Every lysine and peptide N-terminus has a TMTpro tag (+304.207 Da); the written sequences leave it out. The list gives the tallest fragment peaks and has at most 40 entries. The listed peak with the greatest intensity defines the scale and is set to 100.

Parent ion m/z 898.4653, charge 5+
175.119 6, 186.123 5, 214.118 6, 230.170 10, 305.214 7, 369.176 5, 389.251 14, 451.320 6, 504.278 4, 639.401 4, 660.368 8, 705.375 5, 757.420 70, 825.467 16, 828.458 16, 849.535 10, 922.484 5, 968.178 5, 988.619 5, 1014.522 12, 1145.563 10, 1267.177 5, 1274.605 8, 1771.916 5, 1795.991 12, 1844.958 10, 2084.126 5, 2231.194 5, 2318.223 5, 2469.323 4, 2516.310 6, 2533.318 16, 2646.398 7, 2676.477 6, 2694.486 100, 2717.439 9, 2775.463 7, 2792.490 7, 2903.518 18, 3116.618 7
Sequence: KNHEEEM[+15.9949]KEFSSQLAGQVNVEMDAAPGVDLTR
Confidence: secure, 99%
Elemental formula: C173[13C]21H314N46[15N]6O64S2
Calculated mass: 4487.2882 Da
Error: +0.4 ppm
Share of listed intensity explained: 51%
Bonds covered: 17 of 31
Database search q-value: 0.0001
Organism: Mus musculus
Observed mass: 4487.290 Da
Order not fixed by the main ion series: K1-H3, E4-E9, S12-Q13, G16-Q17, V18-V20, D23-A24, G27-V28, L30-T31
Fragment ions: y7 = 757.420, y8 = 828.458, b13 = 2533.318, y3 = 389.251, y10 = 1014.522, y11 = 1145.563, b15 = 2717.439, y12 = 1274.605, y6 = 660.368, b14 = 2646.398, intact tag = 305.214, b13-NH3 = 2516.310, internal-VN = 214.118, y1 = 175.119, b17+++ = 968.178, b9 = 2084.126, b3 = 988.619, y3-H2O++ = 186.123, b11 = 2318.223, b10 = 2231.194, internal-PGVD = 369.176, b13-CH4SO = 2469.323, y4 = 504.278

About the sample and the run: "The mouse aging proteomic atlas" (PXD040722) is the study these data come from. Species sampled: Mus musculus. Experimental condition: strain: C57BL/6J; genotype: wild type; mixed in run: ages 6, 15, 24 and 30 months. Proteins were proteolysed with trypsin. Acquisition instrument: Orbitrap Fusion Lumos.